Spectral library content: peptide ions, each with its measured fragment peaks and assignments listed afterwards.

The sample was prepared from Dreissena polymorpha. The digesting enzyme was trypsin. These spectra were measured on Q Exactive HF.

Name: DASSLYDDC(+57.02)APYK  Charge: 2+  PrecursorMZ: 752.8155
110.072 | 0.408
120.081 | 0.187
127.086 | 0.335
129.102 | 0.813 y1-H2O
130.086 | 0.200 y1-NH3
133.042 | 0.073 Imm-C(cam)
136.076 | 0.468 Imm-Y
147.113 | 0.307 y1
157.061 | 0.083
159.077 | 0.526 a2
169.096 | 0.080 int(AP)
173.128 | 0.205 int(SL-CO)
175.119 | 0.502
186.087 | 0.083
187.071 | 0.785 b2
201.123 | 0.164 int(SL)
213.298 | 0.299
225.099 | 0.079
233.128 | 0.249 int(PY-CO)
256.092 | 0.409 b3-H2O
261.123 | 0.095 int(PY)
262.150 | 0.227
270.143 | 0.078
274.103 | 0.162 b3
276.165 | 0.279
304.161 | 0.275
310.175 | 0.208 y2
325.115 | 0.330
343.123 | 0.369 b4-H2O
407.229 | 1.000 y3
469.166 | 0.080
478.266 | 0.202 y4
553.279 | 0.079
638.296 | 0.268 y5
675.342 | 0.206
868.349 | 0.475 y7
934.445 | 0.177
1031.409 | 0.712 y8
1144.510 | 0.149 y9
1231.532 | 0.074 y10
Confidence: 99%

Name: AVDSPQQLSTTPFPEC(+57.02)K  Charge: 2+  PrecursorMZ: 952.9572
141.102 | 0.090
143.118 | 0.164 a2
147.113 | 0.029 y1
171.112 | 0.121 b2
175.119 | 0.077
198.123 | 0.032 int(PQ-CO)
203.066 | 0.039 int(DS)
226.119 | 0.268 int(PQ)
227.102 | 0.036 int(PE)
228.134 | 0.029
243.144 | 0.043
272.174 | 0.097
278.111 | 0.042
286.139 | 0.093 b3
289.133 | 0.036 y2-H2O
300.170 | 0.031
307.143 | 0.398 y2
354.177 | 0.347 int(PQQ)
373.170 | 0.094 b4
387.133 | 0.124 int(PEC(+57.02))
467.260 | 0.078 int(PQQL)
515.225 | 0.039 y4-H2O
533.239 | 1.000 y4
554.292 | 0.032 int(PQQLS)
680.308 | 0.076 y5
777.360 | 0.666 y6
822.435 | 0.113
839.427 | 0.030 b8
860.397 | 0.034 y7-H2O
878.404 | 0.107 y7
935.439 | 0.030
937.482 | 0.032
979.449 | 0.119 y8
1066.487 | 0.431 y9
1179.571 | 0.246 y10
1290.604 | 0.095 y11-NH3
1294.619 | 0.031
1307.631 | 0.082 y11
1418.650 | 0.042 y12-NH3
1532.741 | 0.139 y13
Confidence: 99%

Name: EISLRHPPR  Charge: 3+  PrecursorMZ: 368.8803
84.045 | 0.318 Imm-E-H2O
84.081 | 0.208
86.097 | 1.000 Imm-L/I
102.055 | 0.215 a1
110.072 | 0.777 Imm-H
112.087 | 0.179 Imm-R-NH3
115.087 | 0.188
129.066 | 0.323
129.103 | 0.251
157.108 | 0.086 y1-H2O
170.117 | 0.092
173.129 | 0.196
175.119 | 0.784 y1
185.116 | 0.533 y3²⁺
197.128 | 0.823
212.139 | 0.100
214.269 | 0.085
215.139 | 0.516 a2
233.647 | 0.150
253.645 | 0.125 y4²⁺
255.145 | 0.133 y2-NH3
266.173 | 0.127
272.172 | 0.644 y2
309.192 | 0.078
331.696 | 0.087 y5²⁺
345.707 | 0.251
351.213 | 0.101 y3-H2O
352.197 | 0.146 y3-NH3
357.224 | 0.267 int(SLR)
363.210 | 0.101
388.238 | 0.102 y6²⁺
423.240 | 0.199 y7-NH3²⁺
431.754 | 0.993 y7²⁺
466.288 | 0.164
488.290 | 0.102
494.285 | 0.192 int(SLRH)
506.284 | 0.208 y4
553.346 | 0.097
581.341 | 0.315 b5-H2O
690.403 | 0.085
Confidence: 99%

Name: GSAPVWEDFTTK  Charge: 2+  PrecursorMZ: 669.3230
101.071 | 0.119
102.055 | 0.119 Imm-E
104.053 | 0.095
110.071 | 0.407
120.081 | 0.593 Imm-F
127.087 | 0.332
129.102 | 1.000 y1-H2O
130.065 | 0.114
130.086 | 0.113 y1-NH3
136.076 | 0.371
143.118 | 0.161
147.113 | 0.179 y1
157.096 | 0.089
159.077 | 0.066
159.091 | 0.257 Imm-W
169.133 | 0.423
171.112 | 0.151
173.128 | 0.096
175.119 | 0.255
183.112 | 0.109
183.149 | 0.102
187.144 | 0.100
197.129 | 0.200
198.087 | 0.115 b3-H2O
199.180 | 0.096
200.139 | 0.215
201.123 | 0.113
213.087 | 0.109
215.138 | 0.082
223.107 | 0.261
228.134 | 0.118
240.133 | 0.087
254.150 | 0.089
496.271 | 0.095 y4
611.303 | 0.102 y5
616.328 | 0.119
699.379 | 0.183
740.347 | 0.110 y6
926.422 | 0.355 y7
1025.485 | 0.119 y8
Confidence: 99%